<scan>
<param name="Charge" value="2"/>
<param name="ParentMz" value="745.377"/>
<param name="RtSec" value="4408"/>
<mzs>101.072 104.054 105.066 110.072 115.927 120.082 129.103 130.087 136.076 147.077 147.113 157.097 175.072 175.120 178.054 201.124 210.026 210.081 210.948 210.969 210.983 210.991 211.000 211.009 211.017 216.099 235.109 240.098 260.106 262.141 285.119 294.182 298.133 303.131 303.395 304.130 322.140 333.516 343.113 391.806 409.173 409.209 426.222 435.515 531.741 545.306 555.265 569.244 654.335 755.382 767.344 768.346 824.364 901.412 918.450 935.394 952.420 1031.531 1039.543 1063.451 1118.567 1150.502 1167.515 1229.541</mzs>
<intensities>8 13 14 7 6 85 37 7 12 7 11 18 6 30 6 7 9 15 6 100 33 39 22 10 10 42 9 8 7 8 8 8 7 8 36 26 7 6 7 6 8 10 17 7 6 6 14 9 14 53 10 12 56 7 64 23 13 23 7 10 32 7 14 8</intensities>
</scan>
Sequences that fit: {"GVSQSLYTVEGGHR": 0.99}
Modifications: none
Formula: C63H100N20O22
Calculated monoisotopic mass: 1488.7321 Da
Species: Drosophila melanogaster
Peptide ends: one end was not made by the enzyme
Order not fixed by the main ion series: G1-V2, S3-Q4, G11-H13
Ion assignments:
- 101.072: imm Q
- 110.072: imm H
- 129.103: a2
- 136.076: imm Y
- 157.097: b2
- 175.120: y1
- 285.119: internal SQS-H2O
- 303.131: internal SQS
- 426.222: y4
- 555.265: y5
- 654.335: y6
- 755.382: y7
- 901.412: y8-NH3
- 918.450: y8
- 1031.531: y9
- 1118.567: y10

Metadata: The biological material was derived from Drosophila melanogaster. The digesting enzyme was trypsin. Fragmentation type: HCD.